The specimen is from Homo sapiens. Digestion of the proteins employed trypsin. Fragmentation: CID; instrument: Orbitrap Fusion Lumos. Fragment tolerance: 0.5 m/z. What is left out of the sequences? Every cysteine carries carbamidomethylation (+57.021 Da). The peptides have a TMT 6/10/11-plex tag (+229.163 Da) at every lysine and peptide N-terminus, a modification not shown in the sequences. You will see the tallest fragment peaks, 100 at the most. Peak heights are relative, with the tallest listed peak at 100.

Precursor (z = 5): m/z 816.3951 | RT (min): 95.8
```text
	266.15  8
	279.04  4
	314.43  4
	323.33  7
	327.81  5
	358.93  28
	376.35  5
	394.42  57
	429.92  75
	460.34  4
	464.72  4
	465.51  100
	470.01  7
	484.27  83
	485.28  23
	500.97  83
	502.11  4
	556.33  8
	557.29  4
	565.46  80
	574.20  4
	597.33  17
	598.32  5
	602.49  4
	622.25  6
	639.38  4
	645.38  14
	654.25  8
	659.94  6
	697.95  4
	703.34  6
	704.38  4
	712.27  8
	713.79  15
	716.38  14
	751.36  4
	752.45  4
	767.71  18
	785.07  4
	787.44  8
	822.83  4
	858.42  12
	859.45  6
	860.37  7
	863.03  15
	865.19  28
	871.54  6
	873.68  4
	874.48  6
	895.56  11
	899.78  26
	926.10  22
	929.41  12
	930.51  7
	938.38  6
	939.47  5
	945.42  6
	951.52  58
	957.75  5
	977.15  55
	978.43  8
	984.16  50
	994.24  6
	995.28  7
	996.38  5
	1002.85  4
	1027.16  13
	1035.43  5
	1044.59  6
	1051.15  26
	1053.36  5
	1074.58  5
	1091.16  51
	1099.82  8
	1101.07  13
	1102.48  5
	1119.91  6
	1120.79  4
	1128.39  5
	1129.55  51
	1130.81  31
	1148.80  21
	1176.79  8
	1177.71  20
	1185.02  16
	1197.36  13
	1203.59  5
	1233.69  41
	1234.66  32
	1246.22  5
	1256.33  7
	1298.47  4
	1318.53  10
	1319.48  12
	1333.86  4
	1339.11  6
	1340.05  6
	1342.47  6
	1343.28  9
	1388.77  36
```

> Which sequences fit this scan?
1. TAATAAAAAAEPPAPPPPPPPEEDPEQDS[Phospho]GPEDLPLVR: confident

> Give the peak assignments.
y4 = 484.27 | b10^2 = 500.97 | b11^2 = 565.46 | b8^2 = 429.92 | b7^2 = 394.42 | b11 = 1129.55 | b6^2 = 358.93 | y19-98^2 = 1051.15 | y4 13C = 485.28 | y20^2 = 1148.80 | y13^2 or y14-98^2 = 767.71 | y5 = 597.33 | b5 = 645.38 | b6 = 716.38 | y21^2 = 1197.36 | b8 = 858.42 | b9 = 929.41 | y6 = 712.27 | b4-18 = 556.33 | y12-98^2 = 654.25 | b7 = 787.44 | b9 13C = 930.51 | b8 13C = 859.45 | y5 13C = 598.32 | b4 = 574.20 | b4-18 13C = 557.29

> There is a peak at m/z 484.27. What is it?
The peak at m/z 484.27 is the ion y4, which here means the last 4 residues (PLVR), charge 1+.

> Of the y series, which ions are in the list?
y4, y5, y6, y20 and y21.